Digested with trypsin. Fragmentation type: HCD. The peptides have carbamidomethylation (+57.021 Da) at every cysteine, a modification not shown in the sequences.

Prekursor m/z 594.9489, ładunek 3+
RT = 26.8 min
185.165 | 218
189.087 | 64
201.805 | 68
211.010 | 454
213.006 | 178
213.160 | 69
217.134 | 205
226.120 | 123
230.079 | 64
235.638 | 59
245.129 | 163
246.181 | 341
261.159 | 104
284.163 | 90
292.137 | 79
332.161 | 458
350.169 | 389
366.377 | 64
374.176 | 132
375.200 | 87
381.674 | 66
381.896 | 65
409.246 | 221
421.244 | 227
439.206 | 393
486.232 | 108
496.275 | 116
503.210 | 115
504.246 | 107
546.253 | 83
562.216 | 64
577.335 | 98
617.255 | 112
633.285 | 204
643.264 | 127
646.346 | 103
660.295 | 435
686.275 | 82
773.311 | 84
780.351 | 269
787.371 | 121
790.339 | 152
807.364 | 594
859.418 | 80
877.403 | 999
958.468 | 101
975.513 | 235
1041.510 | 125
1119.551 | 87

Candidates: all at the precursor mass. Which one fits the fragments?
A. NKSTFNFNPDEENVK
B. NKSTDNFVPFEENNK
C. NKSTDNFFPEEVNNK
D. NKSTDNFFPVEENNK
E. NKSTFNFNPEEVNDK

B
Count of matched b and y ions: 2 for A, 10 for B, 5 for C, 7 for D and 1 for E.

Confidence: secure, 99%
Peak annotations: 189.087 -> ST internal, 217.134 -> PF-CO internal, 226.120 -> b2-NH3, 230.079 -> DN internal, 245.129 -> PF internal, 261.159 -> y2, 375.200 -> y3, 381.674 -> y6-H2O²⁺, 439.206 -> y7²⁺, 486.232 -> y4-H2O, 504.246 -> y4, 546.253 -> b5, 617.255 -> PFEEN internal, 633.285 -> y5, 643.264 -> b6-NH3, 660.295 -> b6, 780.351 -> y6, 790.339 -> b7-NH3, 807.364 -> b7, 877.403 -> y7, 958.468 -> y8-H2O